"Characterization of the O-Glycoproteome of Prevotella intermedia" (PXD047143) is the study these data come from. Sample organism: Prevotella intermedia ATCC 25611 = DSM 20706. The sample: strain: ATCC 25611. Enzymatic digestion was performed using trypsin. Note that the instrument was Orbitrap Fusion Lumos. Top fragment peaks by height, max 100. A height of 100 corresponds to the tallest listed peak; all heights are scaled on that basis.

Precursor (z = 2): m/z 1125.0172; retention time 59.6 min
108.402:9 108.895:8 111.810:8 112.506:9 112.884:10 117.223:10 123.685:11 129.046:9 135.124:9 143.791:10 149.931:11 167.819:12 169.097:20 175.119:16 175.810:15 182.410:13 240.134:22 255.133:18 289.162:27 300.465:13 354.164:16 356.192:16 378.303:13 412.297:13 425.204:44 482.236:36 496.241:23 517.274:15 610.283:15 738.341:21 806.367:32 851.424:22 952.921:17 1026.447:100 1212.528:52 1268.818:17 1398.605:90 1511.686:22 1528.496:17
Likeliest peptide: (fo)-IDPAANQIWWGYGTETENR [90%]
Formula: C100H141N27O33
Error: +0.6 ppm
Intensity explained: 68%
Bond coverage: 11 of 18
Residues whose order the peaks leave open: I1-P3, G11-Y12, G13-E17
Fragment annotation:
ion	m/z
y1 +R	175.119
y2 +N	289.162
y7	806.367
y9 +GY	1026.447
y10 +W	1212.528
y11 +W	1398.605
y12 +I	1511.686
b3 +(fo)-IDP	354.164
b4 +A	425.204
b5 +A	496.241
b6 +N	610.283
b7 +Q	738.341
b8 +I	851.424
internal PA	169.097
internal PAA	240.134
internal NQI	356.192
internal PAANQ	482.236